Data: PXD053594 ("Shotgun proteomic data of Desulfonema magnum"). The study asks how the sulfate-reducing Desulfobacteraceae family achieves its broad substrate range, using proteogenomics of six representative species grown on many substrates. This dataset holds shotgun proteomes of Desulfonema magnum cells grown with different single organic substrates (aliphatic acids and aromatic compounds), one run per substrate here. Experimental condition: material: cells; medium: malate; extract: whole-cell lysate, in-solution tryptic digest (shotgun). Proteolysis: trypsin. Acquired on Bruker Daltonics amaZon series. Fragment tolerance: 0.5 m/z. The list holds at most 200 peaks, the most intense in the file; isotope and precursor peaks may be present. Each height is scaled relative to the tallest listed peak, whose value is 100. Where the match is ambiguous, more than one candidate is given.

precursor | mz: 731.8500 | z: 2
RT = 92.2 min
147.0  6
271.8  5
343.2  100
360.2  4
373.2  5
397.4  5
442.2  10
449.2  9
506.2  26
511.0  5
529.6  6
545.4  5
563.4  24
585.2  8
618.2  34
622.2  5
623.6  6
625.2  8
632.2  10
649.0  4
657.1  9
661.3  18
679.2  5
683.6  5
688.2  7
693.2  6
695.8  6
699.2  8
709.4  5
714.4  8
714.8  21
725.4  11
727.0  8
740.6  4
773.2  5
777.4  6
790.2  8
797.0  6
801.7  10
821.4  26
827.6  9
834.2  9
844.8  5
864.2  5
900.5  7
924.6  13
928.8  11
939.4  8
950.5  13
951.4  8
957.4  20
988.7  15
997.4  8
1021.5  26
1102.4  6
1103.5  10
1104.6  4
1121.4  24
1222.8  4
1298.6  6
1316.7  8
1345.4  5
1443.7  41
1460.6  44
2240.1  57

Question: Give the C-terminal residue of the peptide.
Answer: Lysine (K)

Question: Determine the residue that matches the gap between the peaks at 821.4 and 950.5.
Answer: It works out to 129.1, which fits glutamate (E) (residue mass 129.0).

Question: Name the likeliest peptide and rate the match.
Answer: DLGGVAEEEGYPVK [very high]

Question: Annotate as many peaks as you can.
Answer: 147.0 [y1]; 343.2 [y3]; 442.2 [b5]; 506.2 [y4]; 545.4 [y5-H2O]; 563.4 [y5]; 618.2 [y12^2]; 821.4 [y7]; 900.5 [b9]; 939.4 [b10-H2O]; 950.5 [y8]; 951.4 [y8+i]; 957.4 [b10]; 1021.5 [y9]; 1103.5 [y10-NH3]; 1104.6 [y10-NH3+i]; 1298.6 [b13-H2O]; 1316.7 [b13]